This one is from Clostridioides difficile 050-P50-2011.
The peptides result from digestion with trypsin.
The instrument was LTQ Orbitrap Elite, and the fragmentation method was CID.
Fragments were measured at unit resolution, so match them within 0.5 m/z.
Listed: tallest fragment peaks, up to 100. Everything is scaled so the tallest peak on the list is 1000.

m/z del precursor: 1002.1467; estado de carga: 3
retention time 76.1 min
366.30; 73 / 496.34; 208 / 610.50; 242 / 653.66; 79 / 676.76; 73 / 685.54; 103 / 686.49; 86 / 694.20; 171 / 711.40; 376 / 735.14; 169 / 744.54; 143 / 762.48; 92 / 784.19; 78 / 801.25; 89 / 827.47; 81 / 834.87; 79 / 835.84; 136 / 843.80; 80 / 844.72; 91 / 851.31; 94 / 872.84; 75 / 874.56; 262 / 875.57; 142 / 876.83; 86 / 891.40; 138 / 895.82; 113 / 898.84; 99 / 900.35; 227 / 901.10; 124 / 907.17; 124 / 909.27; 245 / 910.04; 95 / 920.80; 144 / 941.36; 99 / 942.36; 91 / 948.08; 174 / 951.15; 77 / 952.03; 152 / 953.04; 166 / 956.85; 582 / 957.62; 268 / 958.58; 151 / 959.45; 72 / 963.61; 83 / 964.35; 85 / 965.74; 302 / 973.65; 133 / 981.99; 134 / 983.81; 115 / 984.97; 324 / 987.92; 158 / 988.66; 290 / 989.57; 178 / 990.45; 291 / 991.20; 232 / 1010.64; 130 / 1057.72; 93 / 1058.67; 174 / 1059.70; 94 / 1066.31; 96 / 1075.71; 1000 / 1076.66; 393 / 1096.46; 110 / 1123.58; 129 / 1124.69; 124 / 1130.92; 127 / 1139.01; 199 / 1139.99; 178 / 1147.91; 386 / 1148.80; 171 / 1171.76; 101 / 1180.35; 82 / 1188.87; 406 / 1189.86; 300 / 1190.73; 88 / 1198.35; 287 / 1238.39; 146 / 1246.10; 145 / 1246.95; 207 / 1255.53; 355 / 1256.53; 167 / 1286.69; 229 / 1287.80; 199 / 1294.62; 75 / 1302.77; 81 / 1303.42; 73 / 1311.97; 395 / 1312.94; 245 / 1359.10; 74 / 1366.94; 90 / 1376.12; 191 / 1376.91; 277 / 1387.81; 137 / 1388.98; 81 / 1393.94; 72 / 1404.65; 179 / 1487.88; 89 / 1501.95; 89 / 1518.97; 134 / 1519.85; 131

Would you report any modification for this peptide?
No.

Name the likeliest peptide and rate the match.
DIHDLSVDDLYTVNSEISNYTNIQHV
Confidence in the match: near certain, 99%

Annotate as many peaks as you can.
1075.71 → y9
956.85 → b17-H2O++
1188.87 → y10
1311.97 → b23++
1076.66 → y9 M+1
1147.91 → b20++
711.40 → y6
1255.53 → b22++
965.74 → b17++
1189.86 → y10 M+1
988.66 → y8
1198.35 → b21++
874.56 → y7
909.27 → b16++
610.50 → y5
1286.69 → b11
496.34 → y4
1287.80 → b11 M+1
1376.12 → b24++
1404.65 → y12
989.57 → y8 M+1
735.14 → b13-H2O++
875.57 → y7 M+1
1387.81 → b12
1518.97 → y13
1519.85 → y13 M+1
1010.64 → b9
1123.58 → b10
1066.31 → b19++
762.48 → b7-H2O
844.72 → b15++